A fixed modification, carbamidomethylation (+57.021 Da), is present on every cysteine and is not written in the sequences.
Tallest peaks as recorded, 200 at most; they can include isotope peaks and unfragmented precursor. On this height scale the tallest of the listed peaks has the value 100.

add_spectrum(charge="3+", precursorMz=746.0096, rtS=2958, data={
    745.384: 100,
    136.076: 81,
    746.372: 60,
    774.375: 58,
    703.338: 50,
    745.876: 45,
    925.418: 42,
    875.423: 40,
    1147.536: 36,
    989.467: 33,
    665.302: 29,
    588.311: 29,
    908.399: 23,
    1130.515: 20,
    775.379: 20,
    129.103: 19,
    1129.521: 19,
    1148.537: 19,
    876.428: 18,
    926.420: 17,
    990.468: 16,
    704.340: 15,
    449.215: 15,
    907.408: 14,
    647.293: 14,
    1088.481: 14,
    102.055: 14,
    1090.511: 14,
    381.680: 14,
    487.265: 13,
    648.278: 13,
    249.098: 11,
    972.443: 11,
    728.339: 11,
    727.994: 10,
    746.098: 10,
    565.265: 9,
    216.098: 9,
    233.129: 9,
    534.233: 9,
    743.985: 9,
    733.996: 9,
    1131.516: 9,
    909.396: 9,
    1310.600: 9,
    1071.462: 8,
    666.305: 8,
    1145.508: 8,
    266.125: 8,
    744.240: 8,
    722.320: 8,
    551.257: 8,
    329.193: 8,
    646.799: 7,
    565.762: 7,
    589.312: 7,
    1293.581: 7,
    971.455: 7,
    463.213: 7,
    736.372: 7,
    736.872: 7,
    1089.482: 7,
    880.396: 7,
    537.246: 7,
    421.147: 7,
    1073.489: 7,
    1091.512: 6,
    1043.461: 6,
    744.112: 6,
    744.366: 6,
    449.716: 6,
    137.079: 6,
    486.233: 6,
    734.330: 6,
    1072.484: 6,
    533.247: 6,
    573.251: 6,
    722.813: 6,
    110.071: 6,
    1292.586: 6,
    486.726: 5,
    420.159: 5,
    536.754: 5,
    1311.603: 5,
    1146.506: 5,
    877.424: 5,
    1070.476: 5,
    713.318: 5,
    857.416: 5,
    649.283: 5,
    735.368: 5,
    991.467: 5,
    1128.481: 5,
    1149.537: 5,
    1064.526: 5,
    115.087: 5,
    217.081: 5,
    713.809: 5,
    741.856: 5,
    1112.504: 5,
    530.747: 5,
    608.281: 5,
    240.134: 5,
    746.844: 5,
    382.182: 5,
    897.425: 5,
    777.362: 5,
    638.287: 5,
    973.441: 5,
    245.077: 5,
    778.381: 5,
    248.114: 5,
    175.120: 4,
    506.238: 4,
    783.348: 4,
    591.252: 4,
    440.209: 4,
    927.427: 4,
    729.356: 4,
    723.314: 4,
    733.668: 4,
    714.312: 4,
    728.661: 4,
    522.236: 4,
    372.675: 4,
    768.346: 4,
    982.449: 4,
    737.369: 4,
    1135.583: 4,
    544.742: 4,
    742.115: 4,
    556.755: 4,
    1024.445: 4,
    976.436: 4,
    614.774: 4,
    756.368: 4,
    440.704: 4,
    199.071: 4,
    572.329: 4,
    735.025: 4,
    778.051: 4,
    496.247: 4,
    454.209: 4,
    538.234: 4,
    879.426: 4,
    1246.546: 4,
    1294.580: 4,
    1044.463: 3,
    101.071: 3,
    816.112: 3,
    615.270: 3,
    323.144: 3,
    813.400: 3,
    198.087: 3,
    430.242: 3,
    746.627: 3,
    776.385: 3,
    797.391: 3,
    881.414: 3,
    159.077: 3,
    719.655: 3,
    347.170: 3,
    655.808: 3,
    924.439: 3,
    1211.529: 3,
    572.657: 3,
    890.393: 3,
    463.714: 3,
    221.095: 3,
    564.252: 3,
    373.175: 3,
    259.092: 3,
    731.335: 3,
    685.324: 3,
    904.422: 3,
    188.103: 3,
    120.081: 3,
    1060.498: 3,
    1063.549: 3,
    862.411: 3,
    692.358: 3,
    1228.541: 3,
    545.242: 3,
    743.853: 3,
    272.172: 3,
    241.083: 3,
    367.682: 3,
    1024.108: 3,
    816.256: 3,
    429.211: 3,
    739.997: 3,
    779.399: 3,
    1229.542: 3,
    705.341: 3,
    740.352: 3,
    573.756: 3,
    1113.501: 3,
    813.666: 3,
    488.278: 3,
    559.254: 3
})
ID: QHGN[Deamidated]IGGPYYGTNTADTGTGPR as its M+1 isotope 0.90
Mods: deamidation on N4
Calculated mass: 2233.9988 Da
Matched intensity: 63%
Order taken from the database: Q1-H2, N4-I5
Annotated peaks:
- y1+, 175.120
- y2+, 272.172
- y3+, 329.193
- y4+, 430.242
- y5+, 487.265
- y6+, 588.311
- y7+, 703.338
- y8+, 774.375
- y9+, 875.423
- y10+, 989.467
- y11+, 1090.511
- y12+, 1147.536
- y13+, 1310.600
- y13++, 655.808
- b2+, 266.125
- b3+, 323.144
- b5+, 551.257
- b6+, 608.281
- b7+, 665.302
- b8++, 381.680
- b9+, 925.418
- b9++, 463.213
- b10+, 1088.481
- b10++, 544.742
- b11+, 1145.508
- b11++, 573.251
- b12+, 1246.546
- y7-H2O+, 685.324
- y8-H2O+, 756.368
- y9-H2O+, 857.416
- y9-H2O++, 429.211
- y10-H2O+, 971.455
- y10-NH3+, 972.443
- y10-H2O++, 486.233
- y10-NH3++, 486.726
- y11-NH3+, 1073.489
- y11-H2O++, 536.754
- y11-NH3++, 537.246
- y12-H2O+, 1129.521
- y12-NH3+, 1130.515
- y12-H2O++, 565.265
- y13-H2O+, 1292.586
- y13-NH3+, 1293.581
- y13-H2O++, 646.799
- y20-H2O++, 976.436
- b2-H2O+, 248.114
- b2-NH3+, 249.098
- b4-H2O+, 420.159
- b4-NH3+, 421.147
- b5-H2O+, 533.247
- b5-NH3+, 534.233
- b6-NH3+, 591.252
- b7-H2O+, 647.293
- b7-NH3+, 648.278
- b8-H2O++, 372.675
- b9-H2O+, 907.408
- b9-NH3+, 908.399
- b9-H2O++, 454.209
- b10-H2O+, 1070.476
- b10-NH3+, 1071.462
- b11-NH3+, 1128.481
- b11-H2O++, 564.252
- b12-H2O+, 1228.541
- b12-H2O++, 614.774
- b14-H2O++, 722.320
- a1+, 101.071
- a9+, 897.425
- precursor-NH3+++, 739.997
- internal-GT, 159.077
- internal-TN-CO, 188.103
- internal-TN-H2O, 198.087
- internal-DT-H2O, 199.071
- internal-TN, 216.098
- internal-DT, 217.081
- immonium H, 110.071
- immonium Y, 136.076
- immonium Y M+1, 137.079
- b8-H2O++ M+1, 373.175
- b8++ M+1, 382.182
- b9++ M+1, 463.714
- b10++ M+1, 545.242
- y12-H2O++ M+1, 565.762
- b11++ M+1, 573.756
- y6+ M+1, 589.312
- b12-H2O++ M+1, 615.270
- b7-NH3+ M+1, 649.283
- b7+ M+1, 666.305
- y7+ M+1, 704.340
- y7+ M+2, 705.341
- y8+ M+1, 775.379
- y8+ M+2, 776.385
- y9+ M+1, 876.428
- y9+ M+2, 877.424
- b9-NH3+ M+1, 909.396
- b9+ M+1, 926.420
- b9+ M+2, 927.427
- y10-NH3+ M+1, 973.441
- y10+ M+1, 990.468
- y10+ M+2, 991.467
- b10+ M+1, 1089.482
- y11+ M+1, 1091.512
- y12-NH3+ M+1, 1131.516
- b11+ M+1, 1146.506
- y12+ M+1, 1148.537
- y12+ M+2, 1149.537
- b12-H2O+ M+1, 1229.542
- y13-NH3+ M+1, 1294.580
- y13+ M+1, 1311.603

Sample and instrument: Bead-beating lysis in 5% SDS, S-Trap digestion with trypsin, 1 µg peptides on 75 cm PepMap C18 nanoLC, 140 min gradient, Orbitrap Exploris 480 DDA top-15. The sample: material: tempeh; extract: SDS lysate, S-Trap tryptic peptides. The protease here was trypsin. Fragmentation by HCD; spectra measured on Orbitrap Exploris 480.